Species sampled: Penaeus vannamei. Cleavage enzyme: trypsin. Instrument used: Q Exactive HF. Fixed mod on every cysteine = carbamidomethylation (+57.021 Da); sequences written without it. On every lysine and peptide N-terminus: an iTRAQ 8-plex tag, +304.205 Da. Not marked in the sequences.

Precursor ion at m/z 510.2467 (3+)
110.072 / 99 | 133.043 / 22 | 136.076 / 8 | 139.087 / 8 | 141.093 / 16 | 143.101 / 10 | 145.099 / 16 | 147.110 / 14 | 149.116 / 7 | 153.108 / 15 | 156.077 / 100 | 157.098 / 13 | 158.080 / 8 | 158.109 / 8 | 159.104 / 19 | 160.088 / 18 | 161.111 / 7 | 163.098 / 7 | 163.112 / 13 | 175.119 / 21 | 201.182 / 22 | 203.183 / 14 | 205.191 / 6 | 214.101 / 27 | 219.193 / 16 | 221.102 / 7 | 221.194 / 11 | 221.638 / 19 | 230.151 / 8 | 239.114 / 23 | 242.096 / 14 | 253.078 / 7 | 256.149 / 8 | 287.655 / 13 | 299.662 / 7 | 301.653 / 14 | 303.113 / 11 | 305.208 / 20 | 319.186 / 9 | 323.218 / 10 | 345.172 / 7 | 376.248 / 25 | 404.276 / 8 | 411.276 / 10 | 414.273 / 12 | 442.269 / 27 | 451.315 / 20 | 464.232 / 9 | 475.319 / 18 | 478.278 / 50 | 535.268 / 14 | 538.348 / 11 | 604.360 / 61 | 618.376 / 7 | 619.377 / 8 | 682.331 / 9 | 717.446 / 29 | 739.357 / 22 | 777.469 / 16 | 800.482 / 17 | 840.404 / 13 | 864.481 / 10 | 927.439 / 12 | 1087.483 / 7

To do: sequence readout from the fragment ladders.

The precursor sits at m/z 510.2467 with charge 3+, so the neutral mass is 1527.718 Da.

Reading the y ions from the C-terminus, with water plus a proton (19.018) as the start:
y1 175.119: +156.101 = R
y(n) 464.232: +289.113 = a gap, left open
y(n) 535.268: +71.036 = A
y(n) 682.331: +147.063 = F
y(n) 739.357: +57.026 = G
y(n) 840.404: +101.047 = T
y(n) 927.439: +87.035 = S
y(n) 1087.483: +160.044 = C(+57.02)
What is left from the last y ion to MH+: 441.24 = H with the terminal +304.21

The steps fix HCSTGFA{289.113}R, where a mass stands for residues that they leave open.

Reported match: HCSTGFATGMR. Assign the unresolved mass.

The gap of 289.113 is TGM, calculated 289.110.
Peptide mass: 1527.723 Da (calculated).

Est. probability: 0.99
Assigned peaks:
110.07 → imm. H
133.04 → imm. C(cam)
175.12 → y1
221.64 → b1++
301.65 → b2++
345.17 → b3++
414.27 → a1
442.27 → b1
464.23 → y4
535.27 → y5
682.33 → y6
739.36 → y7
840.40 → y8
927.44 → y9
1087.48 → y10